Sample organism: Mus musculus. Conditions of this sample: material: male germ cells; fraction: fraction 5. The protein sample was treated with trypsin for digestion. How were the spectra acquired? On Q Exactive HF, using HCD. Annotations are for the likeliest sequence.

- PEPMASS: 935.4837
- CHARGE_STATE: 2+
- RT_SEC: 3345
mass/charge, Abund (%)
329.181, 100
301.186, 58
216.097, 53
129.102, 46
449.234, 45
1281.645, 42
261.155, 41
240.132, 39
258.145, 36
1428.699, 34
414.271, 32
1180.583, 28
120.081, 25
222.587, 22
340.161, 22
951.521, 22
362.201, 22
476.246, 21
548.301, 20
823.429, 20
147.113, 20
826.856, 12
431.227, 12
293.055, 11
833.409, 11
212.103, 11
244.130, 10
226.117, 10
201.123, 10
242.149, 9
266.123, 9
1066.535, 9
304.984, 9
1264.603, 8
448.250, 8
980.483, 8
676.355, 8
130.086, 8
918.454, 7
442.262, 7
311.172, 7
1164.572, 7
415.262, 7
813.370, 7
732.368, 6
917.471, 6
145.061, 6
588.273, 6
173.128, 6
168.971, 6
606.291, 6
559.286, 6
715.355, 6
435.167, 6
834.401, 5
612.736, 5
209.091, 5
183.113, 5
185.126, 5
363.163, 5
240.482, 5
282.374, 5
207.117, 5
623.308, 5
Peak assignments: 329.181 (b4), 301.186 (a4), 216.097 (TN internal), 129.102 (y1-18), 449.234 (y4), 1281.645 (y11), 261.155 (y2), 240.132 (b3-18), 258.145 (b3), 1428.699 (y12), 414.271 (a5), 1180.583 (y10), 120.081 (immonium F), 951.521 (y8), 362.201 (y3), 476.246 (LFTN internal), 548.301 (y5), 823.429 (y7), 147.113 (y1), 431.227 (y4-18), 244.130 (y2-17), 201.123 (b2), 242.149 (GAL internal), 1066.535 (y9), 1264.603 (y11-17), 676.355 (y6), 130.086 (y1-17), 442.262 (b5), 311.172 (b4-18), 145.061 (SG internal), 173.128 (a2), 183.113 (b2-18), 185.126 (AL internal), 363.163 (FTN internal)
Rank 1: ISGALFTNDKFQVSTNK
Estimated probability: 99%
Other candidates: none
Mods: none
Formula: C83H132N22O27
Monoisotopic mass: 1868.9632 Da
Backbone bonds with an ion: 15 of 16
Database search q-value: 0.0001
Protein: Structural maintenance of chromosomes flexible hinge domain-containing protein 1 (Smchd1, Q6P5D8)
Neutral mass: 1868.953 Da
Order taken from the database: I1-S2